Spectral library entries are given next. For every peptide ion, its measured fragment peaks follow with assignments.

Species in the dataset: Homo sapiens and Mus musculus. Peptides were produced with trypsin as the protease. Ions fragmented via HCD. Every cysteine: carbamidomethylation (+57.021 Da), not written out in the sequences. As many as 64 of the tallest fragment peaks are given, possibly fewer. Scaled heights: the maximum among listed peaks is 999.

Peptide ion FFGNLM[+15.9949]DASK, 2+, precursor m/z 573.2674
110.0712, 330;
112.0869, 21;
120.0806, 999 immonium F;
129.1021, 92 y1-H2O;
130.0862, 34 y1-NH3;
136.0753, 50;
143.1178, 33;
147.1127, 63 y1;
157.1333, 130;
158.0923, 41;
171.1129, 21;
175.1188, 115;
185.1285, 51;
185.1640, 43;
199.1801, 93;
201.1229, 26;
213.1601, 26;
223.1553, 62;
227.1751, 107;
228.1346, 25;
232.1402, 275;
234.1475, 26 y2;
242.1496, 41;
251.1499, 103;
265.1180, 38;
267.1488, 393 a2;
293.1136, 32;
295.1436, 73 b2;
304.1767, 45;
322.1870, 152;
330.1394, 32;
338.1829, 86;
340.2607, 20;
420.2099, 42 y4;
435.2698, 28;
462.2341, 21;
467.2252, 28;
480.2507, 193;
503.2461, 22 y5-CH4SO;
555.3272, 27;
556.3076, 39;
567.2418, 55 y5;
577.2538, 25;
596.2656, 67;
612.3837, 99;
616.3333, 22 y6-CH4SO;
680.3267, 53 y6;
705.3114, 79;
709.3508, 240;
730.3802, 29;
740.4421, 32;
748.3623, 42;
787.3946, 262 y8-CH4SO;
794.3748, 49 y7;
804.3849, 74;
822.4343, 294;
834.3615, 21 y8-NH3;
847.4421, 21;
851.3921, 390 y8;
853.5329, 20;
917.4678, 84;
934.4592, 62 y9-CH4SO;
959.4921, 69;
998.4610, 89 y9
Confidence: near certain